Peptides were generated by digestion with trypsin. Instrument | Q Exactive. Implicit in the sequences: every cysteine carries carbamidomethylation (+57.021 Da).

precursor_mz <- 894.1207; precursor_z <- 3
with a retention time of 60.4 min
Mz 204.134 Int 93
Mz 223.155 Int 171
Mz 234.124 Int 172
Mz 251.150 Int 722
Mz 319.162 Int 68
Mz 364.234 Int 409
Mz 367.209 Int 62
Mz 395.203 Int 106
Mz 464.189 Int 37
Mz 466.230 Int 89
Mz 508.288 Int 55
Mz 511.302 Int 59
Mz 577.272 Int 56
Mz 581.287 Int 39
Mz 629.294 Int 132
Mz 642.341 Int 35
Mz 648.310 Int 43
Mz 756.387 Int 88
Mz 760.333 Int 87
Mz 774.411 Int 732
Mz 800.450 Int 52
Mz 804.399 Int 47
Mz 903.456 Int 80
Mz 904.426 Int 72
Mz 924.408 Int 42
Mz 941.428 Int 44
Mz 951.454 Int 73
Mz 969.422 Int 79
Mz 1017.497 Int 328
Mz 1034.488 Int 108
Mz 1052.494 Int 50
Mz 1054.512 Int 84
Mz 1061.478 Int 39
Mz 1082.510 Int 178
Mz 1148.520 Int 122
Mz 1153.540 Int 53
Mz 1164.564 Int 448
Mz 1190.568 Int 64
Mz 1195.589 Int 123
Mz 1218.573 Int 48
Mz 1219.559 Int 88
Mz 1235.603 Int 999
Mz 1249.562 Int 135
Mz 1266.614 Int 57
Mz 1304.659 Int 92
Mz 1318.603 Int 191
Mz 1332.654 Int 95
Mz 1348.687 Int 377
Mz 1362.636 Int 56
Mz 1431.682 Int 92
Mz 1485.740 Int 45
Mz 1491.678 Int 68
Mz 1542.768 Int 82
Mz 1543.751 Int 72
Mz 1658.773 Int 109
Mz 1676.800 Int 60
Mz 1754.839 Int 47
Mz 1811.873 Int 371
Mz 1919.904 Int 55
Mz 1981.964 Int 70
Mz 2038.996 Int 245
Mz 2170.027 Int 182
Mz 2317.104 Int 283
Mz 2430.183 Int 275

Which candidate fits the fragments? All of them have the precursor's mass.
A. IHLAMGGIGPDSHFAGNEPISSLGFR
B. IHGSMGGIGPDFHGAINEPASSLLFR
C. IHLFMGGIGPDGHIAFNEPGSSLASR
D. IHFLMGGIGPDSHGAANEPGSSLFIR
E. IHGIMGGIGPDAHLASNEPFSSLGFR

Option C: IHLFMGGIGPDGHIAFNEPGSSLASR.

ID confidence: probable, 90%
Peak labels: 223.16 (a2), 251.15 (b2), 364.23 (b3), 511.30 (b4), 642.34 (b5), 756.39 (b7), 774.41 (y8), 903.46 (y9), 1017.50 (y10), 1164.56 (y11), 1195.59 (b12), 1218.57 (y12-17), 1235.60 (y12), 1304.66 (a13), 1332.65 (b13), 1348.69 (y13), 1485.74 (y14), 1542.77 (y15), 1754.84 (y17), 1811.87 (y18), 1981.96 (y20), 2039.00 (y21), 2170.03 (y22), 2317.10 (y23), 2430.18 (y24)
Probable second peptide in the scan: VSAHINEAETHELTSGMLMYFDGK, 3+, precursor 894.08. Ions: 204.13 (y2), 319.16 (y3), 395.20 (b4), 466.23 (y4), 508.29 (b5), 629.29 (y5), 760.33 (y6), 951.45 (b9), 1052.49 (b10), 1061.48 (y9), 1148.52 (y10), 1249.56 (y11), 1318.60 (b12), 1362.64 (y12), 1431.68 (b13), 1491.68 (y13)